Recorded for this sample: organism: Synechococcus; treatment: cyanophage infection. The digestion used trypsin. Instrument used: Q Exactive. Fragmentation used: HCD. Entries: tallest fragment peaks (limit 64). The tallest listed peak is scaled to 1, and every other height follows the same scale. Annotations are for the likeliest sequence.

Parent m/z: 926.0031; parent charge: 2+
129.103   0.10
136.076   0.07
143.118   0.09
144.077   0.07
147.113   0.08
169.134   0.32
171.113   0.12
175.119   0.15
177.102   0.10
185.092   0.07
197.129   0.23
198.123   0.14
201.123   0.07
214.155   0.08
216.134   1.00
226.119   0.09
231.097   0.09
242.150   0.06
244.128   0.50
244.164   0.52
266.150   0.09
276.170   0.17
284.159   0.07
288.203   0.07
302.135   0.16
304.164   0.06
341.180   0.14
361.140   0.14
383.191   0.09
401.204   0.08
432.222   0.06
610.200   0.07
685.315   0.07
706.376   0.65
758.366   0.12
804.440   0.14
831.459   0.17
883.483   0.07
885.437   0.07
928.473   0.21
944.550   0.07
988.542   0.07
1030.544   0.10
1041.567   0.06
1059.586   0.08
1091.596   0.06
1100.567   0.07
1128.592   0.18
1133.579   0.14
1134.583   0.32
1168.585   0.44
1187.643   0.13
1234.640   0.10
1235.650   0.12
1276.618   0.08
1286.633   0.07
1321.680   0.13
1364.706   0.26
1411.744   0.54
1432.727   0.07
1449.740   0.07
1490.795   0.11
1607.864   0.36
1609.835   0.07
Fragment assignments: 147.113 y1 +K | 244.164 y2 +P | 758.366 y7 | 928.473 y9 +GL | 1041.567 y10 +L | 1128.592 y11 +S | 1411.744 y14 +PSV | 706.376 y14++ | 1607.864 y16 +PV | 804.440 y16++ | 244.128 b2 +[+57.0215]-SV | 341.180 b3 +P | 129.103 y1-H2O | 226.119 b2-H2O | 216.134 a2 | 143.118 internal-LG-CO | 169.134 internal-VP-CO | 171.113 internal-LG | 185.092 internal-PS | 197.129 internal-VP | 201.123 internal-SL | 266.150 internal-VPS-H2O | 284.159 internal-VPS
Possible sequences: {"[+57.0215]-SVPVPSVSLGLGNDLDPK": "possible, 40%"}